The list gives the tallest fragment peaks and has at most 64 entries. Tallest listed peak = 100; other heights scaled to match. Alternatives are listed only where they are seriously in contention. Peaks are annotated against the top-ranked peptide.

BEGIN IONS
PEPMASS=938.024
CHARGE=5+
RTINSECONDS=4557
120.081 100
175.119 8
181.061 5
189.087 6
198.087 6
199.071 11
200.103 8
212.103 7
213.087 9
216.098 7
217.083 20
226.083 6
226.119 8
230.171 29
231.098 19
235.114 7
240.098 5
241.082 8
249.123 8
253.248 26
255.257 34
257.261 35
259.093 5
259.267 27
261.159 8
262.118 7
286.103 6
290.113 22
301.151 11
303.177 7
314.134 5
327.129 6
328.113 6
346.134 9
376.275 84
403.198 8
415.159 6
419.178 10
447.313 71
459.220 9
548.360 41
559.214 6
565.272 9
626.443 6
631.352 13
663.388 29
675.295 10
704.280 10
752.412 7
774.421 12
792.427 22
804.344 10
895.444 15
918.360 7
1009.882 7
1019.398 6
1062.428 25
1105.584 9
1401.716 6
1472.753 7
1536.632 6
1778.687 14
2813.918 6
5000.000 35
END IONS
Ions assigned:
immonium F	120.081
internal ES-CO	189.087
internal NT-H2O	198.087
internal ES-H2O	199.071
internal AQ	200.103
internal TE-H2O	213.087
internal NT	216.098
internal ES	217.083
tag ion	230.171
internal TE	231.098
internal EE-H2O	241.082
internal TF	249.123
internal EE	259.093
internal FL	261.159
internal FN	262.118
internal NSV	301.151
y1	376.275
internal NEGN	415.159
b4	419.178
y2	447.313
y3	548.360
y4	663.388
b6	675.295
b12++	704.280
y5-H2O	774.421
y5	792.427
b7	804.344
b16++	918.360
b18-H2O++	1009.882
b9	1062.428
b15	1778.687
Peptide call: SGHHQQEEESEEQNEGNSVLSGFSSEFLAQTFNTEEDTAK[+229.1629], 0.90
Mods: a TMT 6/10/11-plex tag on K40 | Chemical formula: C193[13C]4H294N53[15N]O79 | Monoisotopic mass: 4685.0753 Da | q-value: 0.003 | Precursor neutral mass: 4685.084 Da | Stretches of unproven order: S1-H4, S10-E12, Q13-E15, N17-E35

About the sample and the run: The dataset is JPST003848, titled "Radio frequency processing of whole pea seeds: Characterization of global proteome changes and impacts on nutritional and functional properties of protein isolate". Biological source: Lathyrus oleraceus subsp. oleraceus. Experimental condition: material: seed protein isolate. Protease: trypsin. Instrument | Q Exactive.